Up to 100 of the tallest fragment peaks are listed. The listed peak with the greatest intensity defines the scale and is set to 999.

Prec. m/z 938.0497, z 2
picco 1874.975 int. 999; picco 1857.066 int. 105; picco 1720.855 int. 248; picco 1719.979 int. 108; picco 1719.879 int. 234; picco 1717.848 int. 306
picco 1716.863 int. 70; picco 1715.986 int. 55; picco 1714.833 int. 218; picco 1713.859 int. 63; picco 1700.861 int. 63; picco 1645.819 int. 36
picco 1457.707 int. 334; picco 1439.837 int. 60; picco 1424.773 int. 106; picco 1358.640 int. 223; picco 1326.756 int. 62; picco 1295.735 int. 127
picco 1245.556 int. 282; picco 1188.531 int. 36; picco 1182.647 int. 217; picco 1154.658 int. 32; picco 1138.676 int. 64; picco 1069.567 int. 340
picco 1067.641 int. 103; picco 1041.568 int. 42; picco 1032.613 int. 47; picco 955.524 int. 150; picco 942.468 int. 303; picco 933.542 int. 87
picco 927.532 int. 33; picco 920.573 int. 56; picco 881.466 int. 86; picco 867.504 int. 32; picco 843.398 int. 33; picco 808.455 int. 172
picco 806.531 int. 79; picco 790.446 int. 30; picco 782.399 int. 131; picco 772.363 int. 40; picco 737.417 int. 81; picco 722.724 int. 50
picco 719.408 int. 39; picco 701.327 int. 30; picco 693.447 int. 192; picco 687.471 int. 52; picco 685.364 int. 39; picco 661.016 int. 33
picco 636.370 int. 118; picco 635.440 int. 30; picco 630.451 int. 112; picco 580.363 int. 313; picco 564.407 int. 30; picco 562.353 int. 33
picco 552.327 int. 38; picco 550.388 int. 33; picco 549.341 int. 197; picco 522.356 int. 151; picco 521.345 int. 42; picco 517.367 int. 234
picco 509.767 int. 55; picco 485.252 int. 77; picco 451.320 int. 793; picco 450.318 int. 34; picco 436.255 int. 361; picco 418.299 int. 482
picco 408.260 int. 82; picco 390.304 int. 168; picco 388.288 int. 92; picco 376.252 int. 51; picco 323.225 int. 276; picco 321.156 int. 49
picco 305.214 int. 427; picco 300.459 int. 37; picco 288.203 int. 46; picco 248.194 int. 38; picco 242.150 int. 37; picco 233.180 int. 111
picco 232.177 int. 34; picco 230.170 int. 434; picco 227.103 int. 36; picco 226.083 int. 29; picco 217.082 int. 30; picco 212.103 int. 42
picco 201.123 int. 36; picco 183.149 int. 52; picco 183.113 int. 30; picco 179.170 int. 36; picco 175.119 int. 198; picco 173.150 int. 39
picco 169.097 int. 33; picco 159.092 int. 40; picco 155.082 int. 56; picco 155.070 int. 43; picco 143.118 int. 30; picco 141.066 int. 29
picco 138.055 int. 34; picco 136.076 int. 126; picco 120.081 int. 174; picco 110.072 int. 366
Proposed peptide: [TMTpro]-MISTAFNILEK[TMTpro]
Assignment confidence: almost certain, 99%
PTMs: a TMTpro tag on the N-terminus and a TMTpro tag on K11
Molecular formula: C73[13C]14H145N15[15N]4O23S
Monoisotopic mass: 1874.0833 Da
Precursor error: +0.9 ppm
Protein: RBR-type E3 ubiquitin transferase (RNF31, A0A9F2R5B7)
Residues: 68-78
Taxon: Python bivittatus
Observed mass: 1874.085 Da
Identified fragments: 120.081 immonium F, 305.214 cleaved tag, 408.260 a1, 436.255 b1, 451.320 y1, 521.345 a2, 549.341 b2, 562.353 y2-H2O, 580.363 y2, 636.370 b3, 693.447 y3, 719.408 b4-H2O, 737.417 b4, 790.446 b5-H2O, 806.531 y4, 808.455 b5, 920.573 y5, 927.532 a6, 955.524 b6, 1041.568 a7, 1067.641 y6, 1069.567 b7, 1138.676 y7, 1154.658 a8, 1182.647 b8, 1295.735 b9, 1326.756 y9, 1424.773 b10, 1439.837 y10

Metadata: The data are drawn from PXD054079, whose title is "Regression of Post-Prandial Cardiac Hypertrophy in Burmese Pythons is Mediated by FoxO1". The sample was sourced from Python bivittatus. The sample: material: heart ventricle tissue; mixed: pooled feeding timepoints (TMT multiplex). The digest was prepared with trypsin. Data were collected on Q Exactive HF-X. These are deconvoluted peaks, so an ion of higher charge, the precursor included, can appear at its 1+ m/z.